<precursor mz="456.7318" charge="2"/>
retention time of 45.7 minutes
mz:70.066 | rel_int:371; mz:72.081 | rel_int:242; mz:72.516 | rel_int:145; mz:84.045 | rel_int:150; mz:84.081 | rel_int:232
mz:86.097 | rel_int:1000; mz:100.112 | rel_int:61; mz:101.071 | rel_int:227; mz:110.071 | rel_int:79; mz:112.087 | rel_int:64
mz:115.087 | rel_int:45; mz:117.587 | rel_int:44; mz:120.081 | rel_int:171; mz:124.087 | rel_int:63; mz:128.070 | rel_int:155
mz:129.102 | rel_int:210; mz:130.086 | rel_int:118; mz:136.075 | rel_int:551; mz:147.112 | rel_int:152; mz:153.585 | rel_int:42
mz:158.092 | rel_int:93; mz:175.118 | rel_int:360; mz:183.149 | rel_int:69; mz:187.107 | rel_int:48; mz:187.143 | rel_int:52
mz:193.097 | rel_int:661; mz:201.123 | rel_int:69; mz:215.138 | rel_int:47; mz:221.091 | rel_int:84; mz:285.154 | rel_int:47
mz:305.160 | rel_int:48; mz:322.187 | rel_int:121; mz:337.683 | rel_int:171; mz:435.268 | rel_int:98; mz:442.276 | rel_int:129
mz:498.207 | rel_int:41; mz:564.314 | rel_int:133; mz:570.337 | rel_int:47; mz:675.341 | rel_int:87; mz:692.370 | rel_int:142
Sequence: GYQELFR
Certainty: very high
Mods: none; Chemical formula: C42H61N11O12; Theoretical neutral mass: 911.4501 Da; Share of listed intensity explained: 62%; Backbone bonds with an ion: 5 of 6; From protein: Glycine dehydrogenase (decarboxylating) (gcvP, A0A0K2G6R6); Organism: Nitrospira moscoviensis; Measured neutral mass: 911.449 Da
What each peak is:
mz,ion
84.045,imm. E-H2O
86.097,imm. L/I
101.071,imm. Q
112.087,imm. R-NH3
120.081,imm. F
136.075,imm. Y
158.092,y1-NH3
175.118,y1
193.097,a2
221.091,b2
305.160,y2-NH3
322.187,y2
337.683,y5-H2O²⁺
435.268,y3
564.314,y4
675.341,y5-NH3
692.370,y5

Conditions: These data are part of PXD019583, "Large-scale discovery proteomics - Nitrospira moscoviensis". This one is from Nitrospira moscoviensis. Conditions of this sample: run type: fraction series; strain: M-1; genome: NZ_CP011801.1; material: cells; medium: NOB mineral salts medium with nitrite; setting: membrane bioreactor, steady state; extract: soluble protein fraction, high pH reversed-phase fractionated; fraction: high pH fraction 3. Digestion of the proteins employed trypsin. Analysis was carried out on Q Exactive.